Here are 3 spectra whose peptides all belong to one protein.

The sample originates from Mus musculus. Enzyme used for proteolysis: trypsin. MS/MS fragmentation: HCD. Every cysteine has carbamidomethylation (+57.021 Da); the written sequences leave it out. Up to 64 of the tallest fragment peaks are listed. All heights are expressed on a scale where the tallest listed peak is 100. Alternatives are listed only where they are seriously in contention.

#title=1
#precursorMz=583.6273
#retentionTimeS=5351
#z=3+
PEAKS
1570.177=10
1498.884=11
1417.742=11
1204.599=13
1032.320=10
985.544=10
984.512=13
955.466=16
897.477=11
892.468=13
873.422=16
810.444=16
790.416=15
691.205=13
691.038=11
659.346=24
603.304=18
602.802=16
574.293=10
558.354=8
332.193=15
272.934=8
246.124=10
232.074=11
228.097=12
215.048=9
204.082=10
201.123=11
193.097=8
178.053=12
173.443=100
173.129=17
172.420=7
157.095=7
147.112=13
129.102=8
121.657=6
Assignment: ACSLLGYSSHDLIGQK
Confidence: 99%
Annotation: 129.102 y1-H2O; 147.112 y1; 204.082 a2; 232.074 b2; 332.193 y3; 558.354 y5; 574.293 y10²⁺; 602.802 y11²⁺; 603.304 y11²⁺ isotope; 659.346 y12²⁺; 810.444 y7; 897.477 y8; 984.512 y9; 1204.599 y11

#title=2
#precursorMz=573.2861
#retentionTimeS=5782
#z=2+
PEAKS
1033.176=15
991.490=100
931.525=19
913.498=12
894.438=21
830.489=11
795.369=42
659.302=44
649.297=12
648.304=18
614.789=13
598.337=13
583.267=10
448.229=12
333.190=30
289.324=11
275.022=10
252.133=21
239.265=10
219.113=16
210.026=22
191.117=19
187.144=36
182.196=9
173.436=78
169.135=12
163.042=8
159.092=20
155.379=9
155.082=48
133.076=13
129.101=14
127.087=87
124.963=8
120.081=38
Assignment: GPPVFAEDWK
Confidence: 99%
Annotation: 120.081 imm(F); 127.087 a2; 129.101 y1-H2O; 155.082 b2; 159.092 imm(W); 191.117 internal-FA-CO; 219.113 internal-FA; 252.133 b3; 333.190 y2; 648.304 y5; 659.302 internal-PVFAED; 795.369 y6; 894.438 y7; 991.490 y8

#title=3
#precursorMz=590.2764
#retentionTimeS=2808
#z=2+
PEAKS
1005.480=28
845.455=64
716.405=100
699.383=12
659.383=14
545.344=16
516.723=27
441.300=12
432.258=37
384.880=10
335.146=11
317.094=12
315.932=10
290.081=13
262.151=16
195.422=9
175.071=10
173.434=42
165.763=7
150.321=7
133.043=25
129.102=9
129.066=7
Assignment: SSCEGNLGISR
Confidence: 99%
Annotation: 133.043 imm(C(cam)); 175.071 b2; 262.151 y2; 290.081 internal-CE; 317.094 b3-H2O; 432.258 y4; 545.344 y5; 659.383 y6; 699.383 y7-NH3; 716.405 y7; 845.455 y8; 1005.480 y9

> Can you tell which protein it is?
PAS domain-containing serine/threonine-protein kinase (Pask, Q8CEE6).

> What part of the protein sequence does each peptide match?
GPPVFAEDWK (5-14), ACSLLGYSSHDLIGQK (149-164), SSCEGNLGISR (732-742).

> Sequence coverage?
In residues: 37 of 1383, or 3%.